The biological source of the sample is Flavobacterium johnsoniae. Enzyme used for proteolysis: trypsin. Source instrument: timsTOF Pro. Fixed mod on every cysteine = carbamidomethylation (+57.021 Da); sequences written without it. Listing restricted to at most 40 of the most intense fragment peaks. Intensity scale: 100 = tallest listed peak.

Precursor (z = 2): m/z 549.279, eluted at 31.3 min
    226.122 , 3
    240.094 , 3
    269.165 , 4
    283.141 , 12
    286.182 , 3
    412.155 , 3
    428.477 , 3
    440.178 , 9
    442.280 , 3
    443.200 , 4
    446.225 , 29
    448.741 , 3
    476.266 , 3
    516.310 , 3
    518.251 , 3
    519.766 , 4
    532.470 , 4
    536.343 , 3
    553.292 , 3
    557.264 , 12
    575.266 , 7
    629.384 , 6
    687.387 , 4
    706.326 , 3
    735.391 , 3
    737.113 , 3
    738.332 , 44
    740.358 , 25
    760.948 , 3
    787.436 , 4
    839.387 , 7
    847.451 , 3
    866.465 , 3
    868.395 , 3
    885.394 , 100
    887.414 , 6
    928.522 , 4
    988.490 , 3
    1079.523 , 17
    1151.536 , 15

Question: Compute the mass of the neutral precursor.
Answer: The value is 1096.543 Da, the product of (m/z − 1.00728) and 2.

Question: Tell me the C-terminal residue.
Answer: K, lysine.

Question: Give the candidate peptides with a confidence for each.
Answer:
1. LVFYEPSDK [0.99]

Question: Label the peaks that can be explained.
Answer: {"y4": 446.225, "y5": 575.266, "y6": 738.332, "y7": 885.394, "y7++": 443.200, "y5-H2O": 557.264, "internal-FYE": 440.178}

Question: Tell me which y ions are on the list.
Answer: y4, y5, y6 and y7.